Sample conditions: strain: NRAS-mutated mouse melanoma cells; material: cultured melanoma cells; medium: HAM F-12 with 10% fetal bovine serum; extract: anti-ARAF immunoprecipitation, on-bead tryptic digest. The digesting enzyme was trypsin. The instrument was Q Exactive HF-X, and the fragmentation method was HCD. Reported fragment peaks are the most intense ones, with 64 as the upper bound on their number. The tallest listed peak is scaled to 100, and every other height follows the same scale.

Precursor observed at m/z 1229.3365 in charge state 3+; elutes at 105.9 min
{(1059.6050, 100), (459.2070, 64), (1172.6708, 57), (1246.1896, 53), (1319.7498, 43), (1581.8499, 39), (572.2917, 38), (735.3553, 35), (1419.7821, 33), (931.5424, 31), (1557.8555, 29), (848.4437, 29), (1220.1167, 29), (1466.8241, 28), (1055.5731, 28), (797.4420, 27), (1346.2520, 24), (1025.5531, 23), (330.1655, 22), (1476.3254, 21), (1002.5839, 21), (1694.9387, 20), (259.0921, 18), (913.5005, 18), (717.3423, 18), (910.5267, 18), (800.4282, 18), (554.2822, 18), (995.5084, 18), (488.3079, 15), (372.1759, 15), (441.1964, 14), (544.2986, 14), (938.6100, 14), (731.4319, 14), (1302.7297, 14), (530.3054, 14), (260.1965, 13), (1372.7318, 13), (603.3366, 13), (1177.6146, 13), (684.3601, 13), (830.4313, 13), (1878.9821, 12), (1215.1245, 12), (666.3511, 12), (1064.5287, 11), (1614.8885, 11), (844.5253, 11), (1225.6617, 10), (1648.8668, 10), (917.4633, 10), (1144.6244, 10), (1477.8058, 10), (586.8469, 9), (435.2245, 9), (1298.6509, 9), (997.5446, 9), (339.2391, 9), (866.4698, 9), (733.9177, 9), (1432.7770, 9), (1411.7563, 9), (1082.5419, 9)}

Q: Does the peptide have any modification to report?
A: None to report.

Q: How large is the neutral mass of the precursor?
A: First m/z − 1.00728, then × 3: 3684.988 Da.

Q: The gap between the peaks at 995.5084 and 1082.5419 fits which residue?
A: The residue mass of serine (S) is 87.0320, which matches the gap of 87.0335.

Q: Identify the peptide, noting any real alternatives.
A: SLEEIYLFSLPIKESEIIDFFLGASLKDEVLK - firm

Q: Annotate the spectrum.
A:
  259.0921 int EE
  260.1965 y2+
  330.1655 b3+
  339.2391 int PIK
  372.1759 int LEE
  441.1964 b4-H2O+
  459.2070 b4+
  488.3079 y4+
  530.3054 y10++
  544.2986 a5+
  554.2822 b5-H2O+
  572.2917 b5+
  586.8469 y11++
  603.3366 y5+
  684.3601 int PIKESE
  717.3423 b6-H2O+
  731.4319 y6+
  733.9177 y13++
  735.3553 b6+
  830.4313 b7-H2O+
  848.4437 b7+
  866.4698 b15-H2O++
  931.5424 y8+
  995.5084 b8+
  1002.5839 y9+
  1059.6050 y10+
  1064.5287 b9-H2O+
  1082.5419 b9+
  1177.6146 b10-H2O+
  1246.1896 y22++
  1302.7297 y23++
  1319.7498 y12+
  1346.2520 y24++
  1419.7821 y25++
  1466.8241 y13+
  1476.3254 y26++
  1557.8555 y27++
  1581.8499 y14+
  1694.9387 y15+
  1878.9821 b16+

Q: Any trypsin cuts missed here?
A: Yes, 2; the enzyme did not cut after K13 and K27.

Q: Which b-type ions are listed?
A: b3, b4, b5, b6, b7, b8, b9 and b16.